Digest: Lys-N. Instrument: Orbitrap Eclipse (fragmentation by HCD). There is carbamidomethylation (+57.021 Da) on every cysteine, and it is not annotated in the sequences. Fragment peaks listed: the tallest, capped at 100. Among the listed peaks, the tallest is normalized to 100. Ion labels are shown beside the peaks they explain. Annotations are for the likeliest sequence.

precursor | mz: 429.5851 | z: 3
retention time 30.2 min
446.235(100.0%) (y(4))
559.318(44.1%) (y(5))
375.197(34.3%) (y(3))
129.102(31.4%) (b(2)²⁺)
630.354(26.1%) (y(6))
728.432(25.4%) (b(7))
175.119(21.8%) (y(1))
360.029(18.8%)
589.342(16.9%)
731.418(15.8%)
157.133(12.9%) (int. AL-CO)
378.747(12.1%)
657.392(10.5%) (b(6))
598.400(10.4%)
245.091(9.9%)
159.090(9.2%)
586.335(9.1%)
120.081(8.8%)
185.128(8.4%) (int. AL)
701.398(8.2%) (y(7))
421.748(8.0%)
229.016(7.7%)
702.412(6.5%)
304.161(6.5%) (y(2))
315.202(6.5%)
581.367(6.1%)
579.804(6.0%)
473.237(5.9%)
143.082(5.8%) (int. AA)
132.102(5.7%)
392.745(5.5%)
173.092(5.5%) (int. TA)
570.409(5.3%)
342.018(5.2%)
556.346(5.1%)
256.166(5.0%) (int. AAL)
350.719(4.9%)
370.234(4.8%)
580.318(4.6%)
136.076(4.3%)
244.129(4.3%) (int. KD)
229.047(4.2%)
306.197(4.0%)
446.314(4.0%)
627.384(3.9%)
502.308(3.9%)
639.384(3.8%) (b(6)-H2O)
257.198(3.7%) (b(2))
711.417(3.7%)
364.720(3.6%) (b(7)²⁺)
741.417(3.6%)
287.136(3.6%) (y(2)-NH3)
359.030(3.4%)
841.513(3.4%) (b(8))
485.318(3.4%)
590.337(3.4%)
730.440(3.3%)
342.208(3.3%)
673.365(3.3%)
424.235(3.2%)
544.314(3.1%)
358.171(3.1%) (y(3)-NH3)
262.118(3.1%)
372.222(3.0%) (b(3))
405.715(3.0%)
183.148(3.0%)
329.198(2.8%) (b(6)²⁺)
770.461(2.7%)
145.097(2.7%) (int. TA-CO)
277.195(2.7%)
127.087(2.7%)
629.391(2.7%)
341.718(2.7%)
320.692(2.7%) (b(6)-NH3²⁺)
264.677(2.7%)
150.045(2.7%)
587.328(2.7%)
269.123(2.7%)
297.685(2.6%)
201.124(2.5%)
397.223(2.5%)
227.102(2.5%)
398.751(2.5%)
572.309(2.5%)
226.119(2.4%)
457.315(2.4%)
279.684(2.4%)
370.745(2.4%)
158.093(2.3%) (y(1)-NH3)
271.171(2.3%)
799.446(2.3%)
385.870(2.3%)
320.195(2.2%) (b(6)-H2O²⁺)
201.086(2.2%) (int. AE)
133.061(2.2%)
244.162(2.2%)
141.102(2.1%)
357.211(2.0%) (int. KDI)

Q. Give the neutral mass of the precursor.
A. Take the m/z, subtract 1.00728, multiply what remains by 3, and you get 1285.733 Da.

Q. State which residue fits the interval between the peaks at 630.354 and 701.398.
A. The spacing of 71.044 matches alanine (A), whose residue mass is 71.037.

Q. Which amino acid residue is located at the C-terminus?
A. R = arginine.

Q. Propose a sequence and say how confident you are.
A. KKDITAALAAER, 99%

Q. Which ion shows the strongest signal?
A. m/z 446.235 is labelled y(4), which refers to the last 4 residues (AAER), charge 1+.

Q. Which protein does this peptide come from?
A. Dynamin-1 (DNM1, Q05193), residues 245 to 256.

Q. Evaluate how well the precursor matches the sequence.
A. Theoretical m/z 429.5857; mass error -1.5 ppm.

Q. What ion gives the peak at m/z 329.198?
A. The ion b(6)²⁺ accounts for m/z 329.198: the first 6 residues (KKDITA), charge 2+.